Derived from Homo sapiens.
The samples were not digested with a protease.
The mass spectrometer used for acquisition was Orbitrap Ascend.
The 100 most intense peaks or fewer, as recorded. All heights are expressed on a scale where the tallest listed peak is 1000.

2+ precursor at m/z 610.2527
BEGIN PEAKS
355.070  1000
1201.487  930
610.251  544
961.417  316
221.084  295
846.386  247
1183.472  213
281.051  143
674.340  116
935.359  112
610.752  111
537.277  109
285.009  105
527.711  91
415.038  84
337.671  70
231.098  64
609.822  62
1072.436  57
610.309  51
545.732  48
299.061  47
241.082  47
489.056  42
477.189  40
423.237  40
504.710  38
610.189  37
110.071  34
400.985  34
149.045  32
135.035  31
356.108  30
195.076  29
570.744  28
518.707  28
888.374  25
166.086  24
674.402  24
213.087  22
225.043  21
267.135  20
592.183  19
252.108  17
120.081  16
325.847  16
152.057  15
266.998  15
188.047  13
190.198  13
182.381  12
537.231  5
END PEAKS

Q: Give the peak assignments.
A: 110.071 = imm H, 120.081 = imm F, 166.086 = y(1), 231.098 = a(2), 241.082 = b(2)-H2O, 267.135 = y(2), 337.671 = y(5)++, 356.108 = b(3)-H2O, 423.237 = y(3), 477.189 = b(8)++, 518.707 = b(9)-H2O++, 527.711 = b(9)++, 537.277 = y(4), 545.732 = y(9)++, 610.251 = prec++, 610.752 = prec++ isotope, 674.340 = y(5), 846.386 = y(7), 935.359 = b(8)-H2O, 961.417 = y(8), 1072.436 = y(9)-H2O

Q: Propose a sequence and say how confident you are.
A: EEDGDHNRTF (prob. 0.99)

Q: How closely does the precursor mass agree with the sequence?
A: Expected m/z 610.2523; deviation +0.6 ppm.

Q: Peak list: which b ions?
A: b8 and b9.